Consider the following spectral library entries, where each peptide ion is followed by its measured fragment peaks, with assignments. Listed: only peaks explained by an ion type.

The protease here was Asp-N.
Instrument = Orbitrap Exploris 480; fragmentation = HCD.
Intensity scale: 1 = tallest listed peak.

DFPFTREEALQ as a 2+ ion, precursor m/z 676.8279
1. 120.081 ... 0.23 imm F
2. 130.050 ... 0.51 y1-NH3
3. 147.077 ... 1.00 y1
4. 235.108 ... 0.72 a2
5. 245.129 ... 0.09 int(FP)
6. 260.161 ... 0.16 y2
7. 545.786 ... 0.08 y9(2+)
8. 745.381 ... 0.13 y6
9. 760.363 ... 0.12 int(PFTREE)
10. 846.436 ... 0.22 y7
11. 993.502 ... 0.18 y8
12. 1022.460 ... 0.10 b8
13. 1065.505 ... 0.08 a9
14. 1090.554 ... 0.59 y9
15. 1093.498 ... 0.22 b9
16. 1206.583 ... 0.15 b10
How sure: high, 99%

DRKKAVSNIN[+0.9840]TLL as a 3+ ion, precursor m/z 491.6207
1. 132.102 ... 1.00 y1
2. 200.140 ... 0.13 int(KA)
3. 202.083 ... 0.14 int(SN)
4. 217.083 ... 0.05 int(N[+0.9840]T)
5. 245.186 ... 0.19 y2
6. 255.109 ... 0.07 b2-NH3
7. 450.255 ... 0.32 b8(2+)
8. 498.286 ... 0.10 b9-NH3(2+)
9. 506.798 ... 0.38 b9(2+)
10. 564.313 ... 0.11 b10(2+)
11. 564.814 ... 0.12 b10(2+) isotope
12. 605.831 ... 0.48 b11-H2O(2+)
13. 614.837 ... 0.42 b11(2+)
14. 662.375 ... 0.09 b12-H2O(2+)
15. 671.380 ... 0.12 b12(2+)
16. 698.431 ... 0.10 b6
17. 767.451 ... 0.07 b7-H2O
18. 899.506 ... 0.05 b8
19. 1012.597 ... 0.07 b9
20. 1210.651 ... 0.07 b11-H2O
How sure: high, 98%